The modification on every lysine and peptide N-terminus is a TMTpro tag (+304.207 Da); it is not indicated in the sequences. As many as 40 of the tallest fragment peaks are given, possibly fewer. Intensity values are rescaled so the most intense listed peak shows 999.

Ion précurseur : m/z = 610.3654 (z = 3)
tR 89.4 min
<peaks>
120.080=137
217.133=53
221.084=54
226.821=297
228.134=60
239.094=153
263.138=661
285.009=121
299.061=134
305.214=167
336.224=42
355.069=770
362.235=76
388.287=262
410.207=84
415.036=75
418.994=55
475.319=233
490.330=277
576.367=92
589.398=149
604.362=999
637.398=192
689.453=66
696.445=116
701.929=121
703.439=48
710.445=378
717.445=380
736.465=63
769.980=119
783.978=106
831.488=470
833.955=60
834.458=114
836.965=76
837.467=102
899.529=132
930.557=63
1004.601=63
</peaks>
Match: GLEINVGKFPF - 99%
Formula: C75[13C]14H139N15[15N]4O21; Error: -0.0 ppm; Matched intensity: 65%; Organism: Bdellovibrio bacteriovorus; Observed mass: 1828.074 Da; Order not fixed by the main ion series: G7-K8, P10-F11
Labelled peaks:
imm F 120.080
internal IN 228.134
y2 263.138
intact tag 305.214
b1 362.235
y3 410.207
b2 475.319
internal GK 490.330
a3 576.367
internal VGK 589.398
b3 604.362
internal GKF 637.398
a4 689.453
b8-NH3 2+ 701.929
internal NVGK 703.439
b8 2+ 710.445
b4 717.445
internal VGKF 736.465
b9 2+ 783.978
b5 831.488
y5 899.529
b6 930.557

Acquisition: Proteins were digested with trypsin. Data were collected on Orbitrap Fusion Lumos.